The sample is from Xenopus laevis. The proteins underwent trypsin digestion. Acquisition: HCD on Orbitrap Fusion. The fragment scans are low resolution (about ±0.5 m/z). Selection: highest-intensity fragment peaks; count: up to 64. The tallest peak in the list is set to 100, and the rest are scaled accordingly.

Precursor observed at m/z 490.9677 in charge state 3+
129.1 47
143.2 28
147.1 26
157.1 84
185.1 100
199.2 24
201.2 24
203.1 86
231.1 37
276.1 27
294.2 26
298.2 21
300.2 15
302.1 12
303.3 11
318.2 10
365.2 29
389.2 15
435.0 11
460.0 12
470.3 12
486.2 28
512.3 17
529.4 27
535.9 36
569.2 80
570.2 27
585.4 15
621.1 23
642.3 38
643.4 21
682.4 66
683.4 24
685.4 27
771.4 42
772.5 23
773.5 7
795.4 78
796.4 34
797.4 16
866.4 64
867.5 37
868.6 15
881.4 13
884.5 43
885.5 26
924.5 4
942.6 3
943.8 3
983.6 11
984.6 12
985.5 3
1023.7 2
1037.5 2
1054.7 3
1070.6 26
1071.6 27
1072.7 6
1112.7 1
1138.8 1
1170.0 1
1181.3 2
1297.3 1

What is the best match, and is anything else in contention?
#1 TEAVSVLELLLRK | confident

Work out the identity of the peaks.
129.1 (y1-H2O), 147.1 (y1), 201.2 (b4++), 203.1 (a2), 231.1 (b2), 294.2 (b6++), 302.1 (b3), 512.3 (y4-NH3), 529.4 (y4), 535.9 (y9++), 569.2 (b6-H2O), 570.2 (b6-H2O isotope), 585.4 (y10++), 621.1 (y11++), 642.3 (y5), 682.4 (b7-H2O), 683.4 (b7-H2O isotope), 685.4 (y12++), 771.4 (y6), 772.5 (y6 isotope), 884.5 (y7), 885.5 (y7 isotope), 924.5 (b9-H2O), 942.6 (b9), 983.6 (y8), 1037.5 (b10-H2O), 1070.6 (y9)

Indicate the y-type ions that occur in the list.
y1, y4, y5, y6, y7, y8, y9, y10, y11 and y12.

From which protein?
LOC100037132 protein (ecpas.L, A2RV60), residues 1793 to 1805.

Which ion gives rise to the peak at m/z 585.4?
The identity of the m/z 585.4 peak is y10++: the last 10 residues (VSVLELLLRK), charge 2+.

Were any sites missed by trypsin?
1, after R12.